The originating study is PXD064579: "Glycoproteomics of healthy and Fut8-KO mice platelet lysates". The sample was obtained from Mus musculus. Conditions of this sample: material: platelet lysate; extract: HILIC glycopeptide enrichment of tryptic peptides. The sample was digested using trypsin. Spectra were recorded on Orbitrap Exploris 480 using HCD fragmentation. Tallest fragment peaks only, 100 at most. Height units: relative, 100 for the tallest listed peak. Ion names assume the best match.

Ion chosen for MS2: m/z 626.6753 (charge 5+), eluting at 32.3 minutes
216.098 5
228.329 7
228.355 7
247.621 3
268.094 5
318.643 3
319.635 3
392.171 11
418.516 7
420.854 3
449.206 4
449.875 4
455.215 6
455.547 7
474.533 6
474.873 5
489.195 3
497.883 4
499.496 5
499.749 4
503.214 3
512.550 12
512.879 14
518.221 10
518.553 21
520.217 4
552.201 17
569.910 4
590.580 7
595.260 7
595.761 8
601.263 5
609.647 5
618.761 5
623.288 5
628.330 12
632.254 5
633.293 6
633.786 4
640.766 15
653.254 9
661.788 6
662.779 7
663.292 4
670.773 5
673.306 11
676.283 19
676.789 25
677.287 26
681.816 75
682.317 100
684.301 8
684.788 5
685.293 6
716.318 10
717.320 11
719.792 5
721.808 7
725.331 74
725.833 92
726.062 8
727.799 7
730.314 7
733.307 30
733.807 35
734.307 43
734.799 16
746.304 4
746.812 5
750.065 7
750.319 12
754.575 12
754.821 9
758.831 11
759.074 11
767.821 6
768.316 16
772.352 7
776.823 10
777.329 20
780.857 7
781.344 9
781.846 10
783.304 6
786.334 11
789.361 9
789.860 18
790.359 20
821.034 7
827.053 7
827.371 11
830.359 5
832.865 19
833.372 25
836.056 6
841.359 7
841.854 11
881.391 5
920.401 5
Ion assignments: 392.171 = y3 +GC[Carbamidomethyl]R | 552.201 = y4 +C[Carbamidomethyl] | 653.254 = y5 +T | 633.293 = y10^2+ | 681.816 = y11^2+ +P | 725.331 = y12^2+ +S | 789.361 = y13^2+ +Q | 640.766 = b11^2+ | 676.283 = b12^2+ +A | 733.307 = b13^2+ +N | 776.823 = b14^2+ +S | 518.221 = b14^3+ | 268.094 = y4-NH3^2+ | 673.306 = y11-NH3^2+ | 716.318 = y12-H2O^2+ | 780.857 = y13-NH3^2+ | 881.391 = y15-NH3^2+ | 632.254 = b11-NH3^2+ | 767.821 = b14-H2O^2+ | 768.316 = b14-NH3^2+ | 676.789 = b12^2+ M+1 | 677.287 = b12^2+ M+2 | 682.317 = y11^2+ M+1 | 725.833 = y12^2+ M+1 | 733.807 = b13^2+ M+1 | 734.307 = b13^2+ M+2
Potential peptides:
- VNC[Carbamidomethyl]DHGPRPSC[Carbamidomethyl]ANSQSPVRVEETC[Carbamidomethyl]GC[Carbamidomethyl]R (90%)
Chemical formula: C121H197N45O45S4; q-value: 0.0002